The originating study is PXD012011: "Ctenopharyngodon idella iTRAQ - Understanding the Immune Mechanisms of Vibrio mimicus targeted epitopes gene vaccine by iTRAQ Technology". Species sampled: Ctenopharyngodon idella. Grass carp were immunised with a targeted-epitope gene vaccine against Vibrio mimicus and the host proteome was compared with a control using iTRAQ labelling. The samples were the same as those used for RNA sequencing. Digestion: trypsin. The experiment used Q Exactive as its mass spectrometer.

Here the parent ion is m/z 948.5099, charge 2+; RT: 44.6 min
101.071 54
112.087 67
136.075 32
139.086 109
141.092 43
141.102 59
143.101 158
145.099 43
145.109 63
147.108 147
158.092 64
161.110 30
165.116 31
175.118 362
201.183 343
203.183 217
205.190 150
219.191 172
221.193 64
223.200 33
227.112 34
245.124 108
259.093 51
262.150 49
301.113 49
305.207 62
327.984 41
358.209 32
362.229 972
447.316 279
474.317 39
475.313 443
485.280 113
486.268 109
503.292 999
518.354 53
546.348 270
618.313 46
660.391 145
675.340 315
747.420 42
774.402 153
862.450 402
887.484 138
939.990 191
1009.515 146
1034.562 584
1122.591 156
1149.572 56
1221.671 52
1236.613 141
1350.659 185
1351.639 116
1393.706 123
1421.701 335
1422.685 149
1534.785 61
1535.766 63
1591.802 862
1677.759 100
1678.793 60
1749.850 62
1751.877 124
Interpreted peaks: 175.118: y1, 262.150: y2, 503.292: y4, 618.313: y5, 675.340: y6, 774.402: y7, 887.484: y8, 1034.562: y9, 1149.572: y10, 1236.613: y11, 1350.659: y12, 1421.701: y13, 1534.785: y14, 362.229: b1, 475.313: b2, 546.348: b3, 660.391: b4, 747.420: b5, 862.450: b6, 1009.515: b7, 1122.591: b8, 1221.671: b9, 1393.706: b11, 158.092: y1-NH3, 245.124: y2-NH3, 358.209: y3-NH3, 485.280: y4-H2O, 486.268: y4-NH3, 447.316: a2, 518.354: a3, 939.990: parent-NH3(2+), 301.113: internal GN(deam)Q, 101.071: imm. Q, 112.087: imm. R-NH3, 305.207: cleaved tag
Possible peptides:
- (itraq8)-GLANSDFLVGN(deam)QLSR	99%
Mods: an iTRAQ 8-plex tag on the N-terminus and deamidation on N11
Matched intensity: 68%
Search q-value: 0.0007
Protein match: glutathione transferase (A1E2D1)
Precursor neutral mass: 1895.005 Da
Order not fixed by the main ion series: Q12-L13